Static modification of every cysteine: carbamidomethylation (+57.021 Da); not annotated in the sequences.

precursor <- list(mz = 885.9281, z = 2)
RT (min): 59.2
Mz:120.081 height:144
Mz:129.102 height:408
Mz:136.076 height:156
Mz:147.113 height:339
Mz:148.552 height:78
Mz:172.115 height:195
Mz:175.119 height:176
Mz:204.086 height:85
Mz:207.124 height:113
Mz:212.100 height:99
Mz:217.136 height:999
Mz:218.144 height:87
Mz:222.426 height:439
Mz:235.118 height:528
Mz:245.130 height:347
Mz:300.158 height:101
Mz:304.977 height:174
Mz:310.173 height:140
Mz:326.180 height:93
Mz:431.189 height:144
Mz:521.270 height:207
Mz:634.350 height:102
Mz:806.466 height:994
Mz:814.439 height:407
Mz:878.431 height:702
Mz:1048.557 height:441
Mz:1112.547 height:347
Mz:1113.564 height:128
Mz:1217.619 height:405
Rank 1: MLEGLDPHPM[+15.9949]LPNYK [0.99]
Calculated mass: 1769.8481 Da | Backbone bonds with an ion: 8 of 14 | From protein: DNA topoisomerase 2-beta (Top2b, Q64511) | Measured neutral mass: 1769.842 Da | Residues whose order the peaks leave open: M1-L2, E3-G4, L5-D6, P7-H8, P9-M10, P12-N13
Fragment matches: 217.136 (a2); 878.431 (y7); 235.118 (internal PH); 129.102 (y1-H2O); 814.439 (y7-CH4SO); 245.130 (b2); 1112.547 (y9); 147.113 (y1); 521.270 (y4); 136.076 (Imm-Y); 431.189 (b4); 310.173 (y2); 207.124 (internal PH-CO); 634.350 (y5); 212.100 (internal PN)

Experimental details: The origin of the sample is Mus musculus. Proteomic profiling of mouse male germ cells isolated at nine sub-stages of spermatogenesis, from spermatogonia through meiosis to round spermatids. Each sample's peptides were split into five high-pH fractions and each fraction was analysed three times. Conditions of this sample: material: male germ cells; fraction: fraction 3. Digestion was done with trypsin. Acquired on Q Exactive HF with HCD.